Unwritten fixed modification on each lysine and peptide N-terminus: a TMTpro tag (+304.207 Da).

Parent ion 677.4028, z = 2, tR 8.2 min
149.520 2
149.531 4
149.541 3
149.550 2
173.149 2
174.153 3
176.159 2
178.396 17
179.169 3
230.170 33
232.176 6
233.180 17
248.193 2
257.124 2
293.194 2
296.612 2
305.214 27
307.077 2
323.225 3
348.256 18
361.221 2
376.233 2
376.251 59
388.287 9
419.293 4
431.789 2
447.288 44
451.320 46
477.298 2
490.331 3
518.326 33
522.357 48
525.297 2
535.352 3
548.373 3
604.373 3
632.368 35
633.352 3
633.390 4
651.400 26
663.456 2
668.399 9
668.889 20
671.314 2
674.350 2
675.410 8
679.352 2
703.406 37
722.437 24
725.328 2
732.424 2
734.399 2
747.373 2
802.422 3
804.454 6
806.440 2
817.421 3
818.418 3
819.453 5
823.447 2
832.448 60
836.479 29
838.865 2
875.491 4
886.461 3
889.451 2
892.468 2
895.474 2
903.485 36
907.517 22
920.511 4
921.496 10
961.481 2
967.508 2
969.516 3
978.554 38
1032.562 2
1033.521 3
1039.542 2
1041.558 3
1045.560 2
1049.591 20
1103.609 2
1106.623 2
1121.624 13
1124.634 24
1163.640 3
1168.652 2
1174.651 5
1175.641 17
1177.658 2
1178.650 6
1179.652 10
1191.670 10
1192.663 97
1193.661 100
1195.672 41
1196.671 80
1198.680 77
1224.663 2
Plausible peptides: {"AAANAEAK": "very strong, 99%"}
Modifications: only the fixed ones | Error: +0.1 ppm | Intensity explained: 48% | Bond coverage: 7 of 7 | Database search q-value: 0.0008 | Measured neutral mass: 1352.791 Da | Termini: one end was not made by the enzyme | Stretches of unproven order: none
Peaks accounted for: 257.12 = int(AAN); 305.21 = whole tag; 348.26 = a1; 376.25 = b1; 419.29 = a2; 447.29 = b2; 451.32 = y1; 490.33 = a3; 518.33 = b3; 522.36 = y2; 604.37 = a4; 632.37 = b4; 633.39 = y3-18; 651.40 = y3; 668.40 = parent-18(2+); 668.89 = parent-17(2+); 675.41 = a5; 703.41 = b5; 722.44 = y4; 804.45 = a6; 819.45 = y5-17; 832.45 = b6; 836.48 = y5; 875.49 = a7; 886.46 = b7-17; 903.49 = b7; 907.52 = y6; 978.55 = y7

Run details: The sample derives from Saccharomyces cerevisiae. Sample details: strain: W303; material: cells; genotype: wild type; medium: YEPD (yeast extract, peptone, glucose); method: TMT isobaric labelling. Proteolysis: trypsin. Fragment ions were generated by HCD.